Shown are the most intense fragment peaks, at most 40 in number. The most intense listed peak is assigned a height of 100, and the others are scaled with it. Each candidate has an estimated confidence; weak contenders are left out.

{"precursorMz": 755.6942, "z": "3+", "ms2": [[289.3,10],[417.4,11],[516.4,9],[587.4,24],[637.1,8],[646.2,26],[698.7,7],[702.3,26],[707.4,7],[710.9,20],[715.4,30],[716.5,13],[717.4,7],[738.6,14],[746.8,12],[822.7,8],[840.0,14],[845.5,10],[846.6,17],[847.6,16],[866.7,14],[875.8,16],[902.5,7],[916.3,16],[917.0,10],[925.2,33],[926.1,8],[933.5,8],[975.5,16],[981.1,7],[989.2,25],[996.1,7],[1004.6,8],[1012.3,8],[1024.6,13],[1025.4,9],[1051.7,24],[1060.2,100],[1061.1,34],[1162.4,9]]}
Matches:
- KLTSESAQDSNEEMQAVQAAK | 99%
PTMs: none | Theoretical neutral mass: 2264.0591 Da | Observed mass: 2264.061 Da
Fragment assignments: 289.3 -> y3; 417.4 -> y4; 516.4 -> y5; 587.4 -> y6; 637.1 -> b12-H2O²⁺; 646.2 -> b12²⁺; 715.4 -> y7; 716.5 -> y7 M+1; 717.4 -> b7; 840.0 -> b15²⁺; 845.5 -> b8; 846.6 -> y8; 875.8 -> b16²⁺; 925.2 -> b17²⁺; 975.5 -> y9; 989.2 -> b18²⁺; 1012.3 -> y19²⁺; 1024.6 -> b19²⁺; 1060.2 -> b20²⁺

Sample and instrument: The study covers Bathymodiolus thermophilus and Bathymodiolus azoricus. Sample conditions: material: gill tissue. Digestion was done with trypsin. Fragments were measured at unit resolution, so match them within 0.5 m/z.